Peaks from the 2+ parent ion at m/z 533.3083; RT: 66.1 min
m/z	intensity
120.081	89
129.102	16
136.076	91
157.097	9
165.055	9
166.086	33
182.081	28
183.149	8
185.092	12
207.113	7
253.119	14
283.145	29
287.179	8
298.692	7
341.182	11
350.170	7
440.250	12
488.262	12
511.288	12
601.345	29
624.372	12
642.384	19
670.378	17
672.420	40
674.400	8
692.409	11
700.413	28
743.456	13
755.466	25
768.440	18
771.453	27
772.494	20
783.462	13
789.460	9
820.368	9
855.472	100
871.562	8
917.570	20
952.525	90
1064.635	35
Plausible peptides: {"IPSFRLVAY": "near certain"}
PTMs: none
Precursor error: +0.2 ppm
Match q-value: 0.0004
Order taken from the database: F4-R5, L6-V7
Labelled peaks:
120.081	89	F immonium
129.102	16	?
136.076	91	Y immonium
157.097	9	int PS-CO
165.055	9	?
166.086	33	?
182.081	28	y(1)
183.149	8	a(2)
185.092	12	int PS
207.113	7	?
253.119	14	y(2)
283.145	29	?
287.179	8	?
298.692	7	?
341.182	11	?
350.170	7	?
440.250	12	?
488.262	12	int PSFR
511.288	12	?
601.345	29	b(5)
624.372	12	?
642.384	19	?
670.378	17	?
672.420	40	?
674.400	8	?
692.409	11	?
700.413	28	int PSFRLV
743.456	13	?
755.466	25	?
768.440	18	y(6)
771.453	27	?
772.494	20	?
783.462	13	?
789.460	9	?
820.368	9	?
855.472	100	y(7)
871.562	8	?
917.570	20	?
952.525	90	y(8)
1064.635	35	?

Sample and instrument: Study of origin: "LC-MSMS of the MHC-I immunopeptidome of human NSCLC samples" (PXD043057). Sample from Homo sapiens. The peptides under study were measured in the absence of a protease digestion step. The data come from orbitrap.